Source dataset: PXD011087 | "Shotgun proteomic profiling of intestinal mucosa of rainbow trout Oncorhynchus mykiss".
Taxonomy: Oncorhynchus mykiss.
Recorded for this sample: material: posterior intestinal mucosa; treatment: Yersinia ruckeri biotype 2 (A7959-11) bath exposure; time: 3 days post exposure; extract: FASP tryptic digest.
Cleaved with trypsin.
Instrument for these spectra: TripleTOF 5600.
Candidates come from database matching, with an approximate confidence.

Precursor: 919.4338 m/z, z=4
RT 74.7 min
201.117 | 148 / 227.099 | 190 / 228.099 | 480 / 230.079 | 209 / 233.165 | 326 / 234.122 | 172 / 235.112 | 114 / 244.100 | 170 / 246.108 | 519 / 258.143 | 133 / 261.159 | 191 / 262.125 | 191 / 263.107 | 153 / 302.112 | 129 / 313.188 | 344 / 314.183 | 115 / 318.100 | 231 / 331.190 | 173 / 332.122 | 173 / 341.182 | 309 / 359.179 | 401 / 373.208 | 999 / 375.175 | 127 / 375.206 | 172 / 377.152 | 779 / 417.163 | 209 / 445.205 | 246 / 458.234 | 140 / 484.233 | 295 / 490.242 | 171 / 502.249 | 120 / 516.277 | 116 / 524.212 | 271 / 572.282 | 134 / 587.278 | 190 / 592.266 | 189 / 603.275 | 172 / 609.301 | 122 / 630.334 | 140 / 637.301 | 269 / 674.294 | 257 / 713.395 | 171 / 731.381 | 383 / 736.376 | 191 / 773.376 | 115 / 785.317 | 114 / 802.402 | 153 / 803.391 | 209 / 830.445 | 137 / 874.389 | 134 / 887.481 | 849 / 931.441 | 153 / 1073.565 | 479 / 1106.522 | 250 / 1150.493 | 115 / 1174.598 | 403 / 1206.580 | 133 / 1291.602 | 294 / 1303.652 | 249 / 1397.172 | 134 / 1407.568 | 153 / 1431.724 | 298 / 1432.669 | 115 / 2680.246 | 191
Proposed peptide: SGTIFDNFLVSDDVKEAEEFGAETWGVTKEPEK, probability 90%
PTMs: none
Elemental formula: C164H244N38O58
Calculated monoisotopic mass: 3673.7312 Da
Intensity explained: 47%
Backbone bonds with an ion: 13 of 32
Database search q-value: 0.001
Neutral mass: 3673.706 Da
Identified fragments: 228.099 b3-18, 233.165 int(IF-28), 246.108 b3, 258.143 y2-18, 261.159 int(IF), 341.182 b4-18, 373.208 y3, 417.163 int(VSDD), 484.233 y4-18, 502.249 y4, 524.212 int(FDNF), 603.275 b6-18, 630.334 y5, 731.381 y6, 830.445 y7, 887.481 y8, 1073.565 y9, 1174.598 y10, 1303.652 y11, 1397.172 y25^2, 1431.724 y13, 2680.246 y24